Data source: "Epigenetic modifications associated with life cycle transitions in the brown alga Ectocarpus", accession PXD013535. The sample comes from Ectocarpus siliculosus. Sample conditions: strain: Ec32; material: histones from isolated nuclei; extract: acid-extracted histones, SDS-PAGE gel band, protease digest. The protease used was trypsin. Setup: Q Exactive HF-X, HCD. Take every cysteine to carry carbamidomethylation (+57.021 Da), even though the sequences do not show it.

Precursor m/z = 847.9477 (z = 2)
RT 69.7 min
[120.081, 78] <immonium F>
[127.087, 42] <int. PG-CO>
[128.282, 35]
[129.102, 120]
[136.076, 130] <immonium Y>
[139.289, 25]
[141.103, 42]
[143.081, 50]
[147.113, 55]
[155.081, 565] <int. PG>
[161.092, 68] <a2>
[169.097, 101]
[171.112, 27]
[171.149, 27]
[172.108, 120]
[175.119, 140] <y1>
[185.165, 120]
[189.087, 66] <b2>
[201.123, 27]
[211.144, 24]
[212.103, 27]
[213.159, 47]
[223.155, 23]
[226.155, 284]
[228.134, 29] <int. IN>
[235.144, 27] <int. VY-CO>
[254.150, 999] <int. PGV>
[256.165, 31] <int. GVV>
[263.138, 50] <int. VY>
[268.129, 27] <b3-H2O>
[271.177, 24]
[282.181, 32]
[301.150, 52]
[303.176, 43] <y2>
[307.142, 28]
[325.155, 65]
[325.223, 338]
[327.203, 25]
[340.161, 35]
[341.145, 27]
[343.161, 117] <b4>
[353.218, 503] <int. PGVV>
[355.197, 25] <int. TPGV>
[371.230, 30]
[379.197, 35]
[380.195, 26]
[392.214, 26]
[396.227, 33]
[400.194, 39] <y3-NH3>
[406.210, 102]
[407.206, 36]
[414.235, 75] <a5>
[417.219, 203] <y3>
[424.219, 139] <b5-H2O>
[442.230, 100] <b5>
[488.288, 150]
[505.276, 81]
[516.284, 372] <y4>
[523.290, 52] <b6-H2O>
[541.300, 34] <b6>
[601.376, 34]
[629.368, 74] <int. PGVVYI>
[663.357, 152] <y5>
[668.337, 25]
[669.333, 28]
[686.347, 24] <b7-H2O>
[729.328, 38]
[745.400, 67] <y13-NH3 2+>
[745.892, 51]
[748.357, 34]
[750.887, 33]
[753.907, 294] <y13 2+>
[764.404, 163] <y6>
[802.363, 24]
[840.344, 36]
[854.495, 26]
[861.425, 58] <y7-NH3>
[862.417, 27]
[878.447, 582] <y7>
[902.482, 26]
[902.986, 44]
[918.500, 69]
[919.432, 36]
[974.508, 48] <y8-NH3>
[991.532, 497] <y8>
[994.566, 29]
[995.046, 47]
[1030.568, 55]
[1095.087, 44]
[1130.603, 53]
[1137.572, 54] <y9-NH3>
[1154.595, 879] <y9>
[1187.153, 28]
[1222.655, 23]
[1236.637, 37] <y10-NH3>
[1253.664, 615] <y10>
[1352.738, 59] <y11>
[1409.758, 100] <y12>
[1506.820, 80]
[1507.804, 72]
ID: STPGVVYINTFVNQR
Assignment confidence: firm, 99%
Formula: C76H119N21O23 | Calculated mass: 1693.8788 Da | Precursor mass error: +1.2 ppm | Intensity explained: 70% | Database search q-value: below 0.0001 | Protein: Serine type protease, similar to Protease Do-like 1, chloroplast (Esi_0142_0050, D7FK95) | Organism: Ectocarpus siliculosus | Precursor neutral mass: 1693.881 Da | Order taken from the database: S1-T2